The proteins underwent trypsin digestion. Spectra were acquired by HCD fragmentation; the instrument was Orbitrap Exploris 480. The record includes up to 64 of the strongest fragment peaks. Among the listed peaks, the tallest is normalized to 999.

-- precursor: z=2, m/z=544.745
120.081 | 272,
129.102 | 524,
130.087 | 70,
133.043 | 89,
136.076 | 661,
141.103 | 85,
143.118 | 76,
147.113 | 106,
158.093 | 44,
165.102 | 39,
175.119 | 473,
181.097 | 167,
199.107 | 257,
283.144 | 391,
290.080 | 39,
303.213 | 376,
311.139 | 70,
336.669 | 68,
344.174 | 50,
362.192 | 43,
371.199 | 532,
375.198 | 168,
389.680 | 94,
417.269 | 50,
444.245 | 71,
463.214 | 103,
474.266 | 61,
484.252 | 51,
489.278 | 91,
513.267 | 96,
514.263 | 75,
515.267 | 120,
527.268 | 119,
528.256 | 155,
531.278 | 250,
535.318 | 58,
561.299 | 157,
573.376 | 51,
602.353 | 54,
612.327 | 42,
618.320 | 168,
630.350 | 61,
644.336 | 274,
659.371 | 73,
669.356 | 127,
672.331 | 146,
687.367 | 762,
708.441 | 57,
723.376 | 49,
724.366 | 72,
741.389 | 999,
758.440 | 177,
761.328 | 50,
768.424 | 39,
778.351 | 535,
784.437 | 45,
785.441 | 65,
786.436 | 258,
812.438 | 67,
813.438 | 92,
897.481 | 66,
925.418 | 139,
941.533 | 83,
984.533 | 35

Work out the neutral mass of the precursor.
1087.475 Da, which is the difference m/z − 1.00728 multiplied by 2.

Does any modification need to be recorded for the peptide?
Yes. The peptide carries the following: carbamidomethylation on C3.

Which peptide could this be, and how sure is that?
YFC[+57.0215]EADKR
Assignment confidence: 0.99
Other candidates: n/a

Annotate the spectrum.
175.119 y1, 303.213 y2, 489.278 y4, 618.320 y5, 778.351 y6, 389.680 y6++, 925.418 y7, 463.214 y7++, 311.139 b2, 158.093 y1-NH3, 761.328 y6-NH3, 283.144 a2, 120.081 immonium F, 133.043 immonium C(cam), 136.076 immonium Y

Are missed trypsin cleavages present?
Count: 1. Location: after K7.